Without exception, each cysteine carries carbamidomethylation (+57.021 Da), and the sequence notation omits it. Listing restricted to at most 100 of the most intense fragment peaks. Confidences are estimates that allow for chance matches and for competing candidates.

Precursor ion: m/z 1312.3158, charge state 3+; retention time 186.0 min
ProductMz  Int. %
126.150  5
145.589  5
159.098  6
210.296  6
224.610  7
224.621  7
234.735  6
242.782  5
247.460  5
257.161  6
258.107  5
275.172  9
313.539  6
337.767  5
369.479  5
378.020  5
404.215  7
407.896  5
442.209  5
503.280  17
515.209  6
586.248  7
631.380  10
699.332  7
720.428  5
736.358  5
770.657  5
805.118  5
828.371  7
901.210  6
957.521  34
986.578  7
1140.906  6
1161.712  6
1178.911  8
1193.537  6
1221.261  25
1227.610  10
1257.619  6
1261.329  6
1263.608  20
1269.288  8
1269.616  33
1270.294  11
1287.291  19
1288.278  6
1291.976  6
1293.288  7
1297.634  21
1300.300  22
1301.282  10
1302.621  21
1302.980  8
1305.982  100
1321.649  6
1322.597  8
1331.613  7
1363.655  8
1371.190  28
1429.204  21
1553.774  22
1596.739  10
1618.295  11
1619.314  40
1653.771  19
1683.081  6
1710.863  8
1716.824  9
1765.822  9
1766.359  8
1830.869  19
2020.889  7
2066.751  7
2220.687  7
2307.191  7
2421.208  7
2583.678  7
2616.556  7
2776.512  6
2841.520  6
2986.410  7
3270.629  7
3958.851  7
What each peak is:
ion	m/z
y2-H2O+	257.161
b2+	258.107
y2+	275.172
y3+	404.215
y4+	503.280
b4+	515.209
b5+	586.248
y5+	631.380
b6+	699.332
b7+	828.371
y16++	957.521
y8+	986.578
b10+	1193.537
y21++	1257.619
y32+++	1269.288
y32+++ isotope	1269.616
b11+	1322.597
b22++	1331.613
y24++	1429.204
y29++	1710.863
b29++	1716.824
b30++	1766.359
b31++	1830.869
Leading candidate: EQQEAIEHIDEVQN[+0.9840]EIDRLNEQASEEILKVEQK (confidence 55%); EQQEAIEHIDEVQ[+0.9840]NEIDRLNEQASEEILKVEQK (confidence 35%)
These differ only in where the modification sits.
Species: Homo sapiens

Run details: Biological source: Homo sapiens. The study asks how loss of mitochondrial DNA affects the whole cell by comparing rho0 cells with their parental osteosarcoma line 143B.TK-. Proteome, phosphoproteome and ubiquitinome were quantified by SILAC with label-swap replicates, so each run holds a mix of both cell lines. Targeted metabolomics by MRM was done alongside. The enzyme used for digestion was trypsin. Precursors were fragmented using HCD.